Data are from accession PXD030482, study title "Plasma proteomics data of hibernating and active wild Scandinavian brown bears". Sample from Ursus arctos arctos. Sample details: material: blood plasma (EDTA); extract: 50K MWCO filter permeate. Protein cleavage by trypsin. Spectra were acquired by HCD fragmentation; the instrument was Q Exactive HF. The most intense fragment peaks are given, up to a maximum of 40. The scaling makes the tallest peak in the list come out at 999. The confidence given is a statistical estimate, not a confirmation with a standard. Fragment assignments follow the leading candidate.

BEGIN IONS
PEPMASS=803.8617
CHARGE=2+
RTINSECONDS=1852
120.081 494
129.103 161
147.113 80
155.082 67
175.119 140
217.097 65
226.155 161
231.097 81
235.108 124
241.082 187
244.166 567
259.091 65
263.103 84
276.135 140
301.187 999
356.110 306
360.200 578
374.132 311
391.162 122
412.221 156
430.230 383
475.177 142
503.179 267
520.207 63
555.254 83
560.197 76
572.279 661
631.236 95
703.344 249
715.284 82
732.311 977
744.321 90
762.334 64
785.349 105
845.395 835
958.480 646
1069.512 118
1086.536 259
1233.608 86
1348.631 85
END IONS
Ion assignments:
y1 175.119
y3 360.200
y5 572.279
y6 732.311
y7 845.395
y8 958.480
y9 1086.536
y10 1233.608
y11 1348.631
b2 259.091
b6 762.334
y5-NH3 555.254
y6-NH3 715.284
y9-NH3 1069.512
b2-H2O 241.082
b3-H2O 356.110
b4-H2O 503.179
b5-H2O 631.236
b6-H2O 744.321
a2 231.097
int(DF-CO) 235.108
int(DF) 263.103
int(FQ) 276.135
int(DFQ) 391.162
int(EDFQ) 520.207
immonium F 120.081
Proposed peptides:
#1 EEDFQLLC[Carbamidomethyl]PDGQR: confident, 99%
Molecular formula: C67H103N19O25S
Calculated mass: 1605.7093 Da
Bonds covered: 9 of 12
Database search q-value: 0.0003
Residues whose order the peaks leave open: P9-D10, G11-Q12